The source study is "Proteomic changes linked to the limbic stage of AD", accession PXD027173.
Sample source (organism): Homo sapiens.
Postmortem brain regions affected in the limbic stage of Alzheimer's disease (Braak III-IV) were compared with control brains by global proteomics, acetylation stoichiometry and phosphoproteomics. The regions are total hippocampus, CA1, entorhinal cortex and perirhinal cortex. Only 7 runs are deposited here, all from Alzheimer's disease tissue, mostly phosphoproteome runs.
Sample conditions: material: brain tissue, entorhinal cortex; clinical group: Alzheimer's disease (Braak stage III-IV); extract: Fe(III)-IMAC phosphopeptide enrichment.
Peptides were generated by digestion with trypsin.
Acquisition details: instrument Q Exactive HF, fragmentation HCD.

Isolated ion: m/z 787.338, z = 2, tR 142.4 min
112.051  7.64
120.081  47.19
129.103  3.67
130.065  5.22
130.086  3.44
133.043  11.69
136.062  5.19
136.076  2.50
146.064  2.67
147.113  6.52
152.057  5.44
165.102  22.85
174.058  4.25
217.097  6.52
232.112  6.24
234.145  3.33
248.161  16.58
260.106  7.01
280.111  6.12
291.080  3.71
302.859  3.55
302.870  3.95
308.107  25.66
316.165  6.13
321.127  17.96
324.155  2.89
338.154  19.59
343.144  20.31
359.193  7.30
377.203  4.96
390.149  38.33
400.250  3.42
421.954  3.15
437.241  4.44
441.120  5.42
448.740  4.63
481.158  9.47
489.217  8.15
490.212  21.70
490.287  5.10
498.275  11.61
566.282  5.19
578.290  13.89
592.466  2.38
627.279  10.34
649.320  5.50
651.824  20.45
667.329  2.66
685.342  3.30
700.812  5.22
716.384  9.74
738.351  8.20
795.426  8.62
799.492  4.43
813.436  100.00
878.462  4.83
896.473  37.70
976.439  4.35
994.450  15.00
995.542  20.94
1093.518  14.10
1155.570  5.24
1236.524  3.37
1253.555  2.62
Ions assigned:
147.113 y1 +K
248.161 y2 +T
377.203 y3 +E
490.287 y4 +L
716.384 y6 +PE
813.436 y7 +P
994.450 y8 +T(+79.97)
1093.518 y9 +V
1253.555 y10 +C(+57.02)
627.279 y10(2+)
700.812 y11(2+) +F
174.058 b1 +(+42.01)-M
321.127 b2 +F
481.158 b3 +C(+57.02)
129.103 y1-H2O
130.086 y1-NH3
359.193 y3-H2O
795.426 y7-H2O
896.473 y8-H3PO4
976.439 y8-H2O
448.740 y8-H3PO4(2+)
489.217 y8-NH3(2+)
995.542 y9-H3PO4
498.275 y9-H3PO4(2+)
1155.570 y10-H3PO4
1236.524 y10-NH3
578.290 y10-H3PO4(2+)
651.824 y11-H3PO4(2+)
146.064 a1
738.351 precursor-H3PO4(2+)
232.112 internal C(+57.02)V-CO
260.106 internal C(+57.02)V
280.111 internal FC(+57.02)-CO
308.107 internal FC(+57.02)
324.155 internal PPE
437.241 internal PPEL
441.120 internal C(+57.02)VT(+79.97)
566.282 internal PPELE
667.329 internal PPELET
120.081 Imm-F
133.043 Imm-C(cam)
Proposed sequence: (+42.01)-MFC(+57.02)VT(+79.97)PPELETK
Estimated confidence: 0.99
Not ruled out: n/a
Modifications: acetylation on the N-terminus, carbamidomethylation on C3 and phosphorylation on T5
Bonds covered: 10 of 11
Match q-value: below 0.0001
Neutral mass: 1572.661 Da
Order taken from the database: P7-E8